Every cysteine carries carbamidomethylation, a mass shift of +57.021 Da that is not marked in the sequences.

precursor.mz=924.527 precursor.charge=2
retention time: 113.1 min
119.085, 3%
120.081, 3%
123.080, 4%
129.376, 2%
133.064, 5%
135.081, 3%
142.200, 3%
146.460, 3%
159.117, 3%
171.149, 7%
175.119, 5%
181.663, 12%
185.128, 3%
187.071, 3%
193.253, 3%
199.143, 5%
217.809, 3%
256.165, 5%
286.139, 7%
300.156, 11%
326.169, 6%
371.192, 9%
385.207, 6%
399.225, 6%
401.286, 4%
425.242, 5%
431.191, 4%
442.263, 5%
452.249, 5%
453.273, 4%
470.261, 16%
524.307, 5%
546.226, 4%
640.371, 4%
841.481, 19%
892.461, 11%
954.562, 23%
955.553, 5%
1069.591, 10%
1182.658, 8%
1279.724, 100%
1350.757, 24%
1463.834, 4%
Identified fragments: a2 171.149, y1 175.119, internal LA 185.128, internal GE 187.071, b2 199.143, b3 256.165, internal VGE 286.139, internal GEL 300.156, internal PLD 326.169, internal GELA 371.192, b4 385.207, internal VGEL 399.225, y3 401.286, y11²⁺ 640.371, y7 841.481, y8 954.562, y9 1069.591, y10 1182.658, y11 1279.724, y12 1350.757, y13 1463.834
Top candidate: VVGELAPLDLPEVDLLR
Confidence: firm, 99%
Modifications: none; Explained intensity: 71%; Protein: Lipid II isoglutaminyl synthase (glutamine-hydrolyzing) subunit GatD (cobQ2, I6XI14); Precursor neutral mass: 1847.039 Da; Residues the ladder does not order: P11-D14

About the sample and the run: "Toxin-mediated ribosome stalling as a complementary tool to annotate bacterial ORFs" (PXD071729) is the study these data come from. The sample was sourced from Mycobacterium tuberculosis H37Rv. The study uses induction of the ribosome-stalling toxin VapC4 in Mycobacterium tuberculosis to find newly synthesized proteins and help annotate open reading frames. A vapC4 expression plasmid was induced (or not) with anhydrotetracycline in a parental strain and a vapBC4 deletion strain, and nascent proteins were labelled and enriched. The digesting enzyme was trypsin. Instrument for these spectra: Orbitrap Eclipse.